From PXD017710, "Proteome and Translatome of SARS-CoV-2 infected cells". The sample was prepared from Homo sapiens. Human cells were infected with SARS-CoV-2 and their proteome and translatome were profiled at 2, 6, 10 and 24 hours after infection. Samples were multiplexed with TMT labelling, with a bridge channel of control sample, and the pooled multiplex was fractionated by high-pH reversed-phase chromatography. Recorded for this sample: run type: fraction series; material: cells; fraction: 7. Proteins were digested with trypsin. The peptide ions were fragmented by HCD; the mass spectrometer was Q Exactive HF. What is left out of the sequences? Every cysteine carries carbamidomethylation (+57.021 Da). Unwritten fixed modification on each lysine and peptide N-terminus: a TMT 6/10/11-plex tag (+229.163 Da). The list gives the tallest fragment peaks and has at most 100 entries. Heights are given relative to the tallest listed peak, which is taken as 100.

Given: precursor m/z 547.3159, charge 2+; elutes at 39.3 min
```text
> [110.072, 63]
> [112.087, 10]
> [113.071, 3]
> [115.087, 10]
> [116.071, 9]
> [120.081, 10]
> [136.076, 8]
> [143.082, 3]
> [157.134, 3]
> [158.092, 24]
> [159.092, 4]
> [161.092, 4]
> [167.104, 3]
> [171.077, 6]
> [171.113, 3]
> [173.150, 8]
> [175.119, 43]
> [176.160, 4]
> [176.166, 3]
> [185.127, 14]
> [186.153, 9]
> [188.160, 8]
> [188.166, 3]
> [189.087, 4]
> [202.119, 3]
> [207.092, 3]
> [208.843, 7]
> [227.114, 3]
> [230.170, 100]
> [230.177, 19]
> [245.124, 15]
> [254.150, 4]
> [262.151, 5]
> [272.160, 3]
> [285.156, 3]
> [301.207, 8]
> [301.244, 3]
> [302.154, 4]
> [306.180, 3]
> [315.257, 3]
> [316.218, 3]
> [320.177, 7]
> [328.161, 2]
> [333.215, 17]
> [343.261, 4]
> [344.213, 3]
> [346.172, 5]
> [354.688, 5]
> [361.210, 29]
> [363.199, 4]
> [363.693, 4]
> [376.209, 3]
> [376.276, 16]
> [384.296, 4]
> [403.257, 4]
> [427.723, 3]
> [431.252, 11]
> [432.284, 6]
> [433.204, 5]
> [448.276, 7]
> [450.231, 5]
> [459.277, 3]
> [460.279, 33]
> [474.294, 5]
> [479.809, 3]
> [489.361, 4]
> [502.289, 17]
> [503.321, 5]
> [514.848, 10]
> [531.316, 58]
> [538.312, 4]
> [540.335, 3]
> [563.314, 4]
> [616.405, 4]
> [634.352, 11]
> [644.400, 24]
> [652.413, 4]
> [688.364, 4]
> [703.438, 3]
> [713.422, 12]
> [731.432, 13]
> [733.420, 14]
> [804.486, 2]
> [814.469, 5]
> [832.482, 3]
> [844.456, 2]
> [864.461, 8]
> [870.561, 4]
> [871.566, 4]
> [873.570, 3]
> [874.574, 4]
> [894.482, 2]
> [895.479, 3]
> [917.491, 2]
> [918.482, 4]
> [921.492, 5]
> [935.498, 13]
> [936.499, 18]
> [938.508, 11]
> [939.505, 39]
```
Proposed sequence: MVALSTSR, probability 99%
Mods: only the fixed ones
Calculated monoisotopic mass: 1092.6164 Da
Explained intensity: 49%
Bonds covered: 7 of 7
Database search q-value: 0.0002
From protein: Queuine tRNA-ribosyltransferase catalytic subunit 1 (QTRT1, Q9BXR0)
Protein positions: 242-249
Taxon: Homo sapiens
Precursor neutral mass: 1092.617 Da
Peak annotations: 112.09 -> imm R-NH3; 158.09 -> y1-NH3; 175.12 -> y1; 230.17 -> intact tag; 245.12 -> y2-NH3; 254.15 -> ALS-H2O internal; 262.15 -> y2; 272.16 -> ALS internal; 333.22 -> a1; 346.17 -> y3-NH3; 361.21 -> b1; 363.20 -> y3; 432.28 -> a2; 433.20 -> y4-NH3; 450.23 -> y4; 460.28 -> b2; 503.32 -> a3; 531.32 -> b3; 538.31 -> precursor-H2O^2; 563.31 -> y5; 616.41 -> a4; 634.35 -> y6; 644.40 -> b4; 703.44 -> a5; 713.42 -> b5-H2O; 731.43 -> b5; 733.42 -> y7; 804.49 -> a6; 814.47 -> b6-H2O; 832.48 -> b6